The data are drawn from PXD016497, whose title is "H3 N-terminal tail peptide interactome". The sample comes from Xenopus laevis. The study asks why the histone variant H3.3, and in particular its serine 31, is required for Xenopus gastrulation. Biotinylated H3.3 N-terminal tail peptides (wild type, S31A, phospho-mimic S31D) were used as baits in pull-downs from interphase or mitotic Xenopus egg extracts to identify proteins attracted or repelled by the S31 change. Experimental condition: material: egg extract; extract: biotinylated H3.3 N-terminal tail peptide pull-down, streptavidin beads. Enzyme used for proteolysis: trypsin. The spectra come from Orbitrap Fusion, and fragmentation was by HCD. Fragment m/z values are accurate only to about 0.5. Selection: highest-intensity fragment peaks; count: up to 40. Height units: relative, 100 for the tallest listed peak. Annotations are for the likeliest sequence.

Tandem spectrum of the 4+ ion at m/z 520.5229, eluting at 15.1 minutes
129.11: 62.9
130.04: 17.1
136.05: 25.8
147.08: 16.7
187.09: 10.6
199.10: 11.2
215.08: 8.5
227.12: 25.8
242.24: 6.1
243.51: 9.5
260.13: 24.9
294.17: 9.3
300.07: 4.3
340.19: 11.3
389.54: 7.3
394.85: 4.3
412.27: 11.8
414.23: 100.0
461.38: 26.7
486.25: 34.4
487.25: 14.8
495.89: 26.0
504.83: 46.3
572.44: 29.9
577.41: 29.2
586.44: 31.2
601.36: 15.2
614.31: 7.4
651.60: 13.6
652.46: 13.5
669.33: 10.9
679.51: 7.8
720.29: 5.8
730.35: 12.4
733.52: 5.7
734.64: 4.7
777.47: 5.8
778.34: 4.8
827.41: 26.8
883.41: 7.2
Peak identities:
147.08,y1 +K
260.13,y2 +L
486.25,y4 +PE
614.31,y5 +K
777.47,y6 +Y
412.27,b4
669.33,b7 +VAS
461.38,b9^2+ +HD
504.83,b10^2+ +S
586.44,b11^2+ +Y
733.52,b13^2+ +MY
129.11,y1-H2O
242.24,y2-H2O
495.89,b10-H2O^2+
577.41,b11-H2O^2+
136.05,imm Y
487.25,y4 M+1
Hits: {"GRVVVASHDSYMYKPELK": 0.99}
Mods: none
Formula: C93H147N25O27S
Error: +0.3 ppm
Bonds covered: 10 of 17
Protein: TRPM8 channel-associated factor homolog (LOC108711268, A0A1L8GZZ1)
Species: Xenopus laevis
Order taken from the database: G1-V4, V5-S7, H8-D9, P15-E16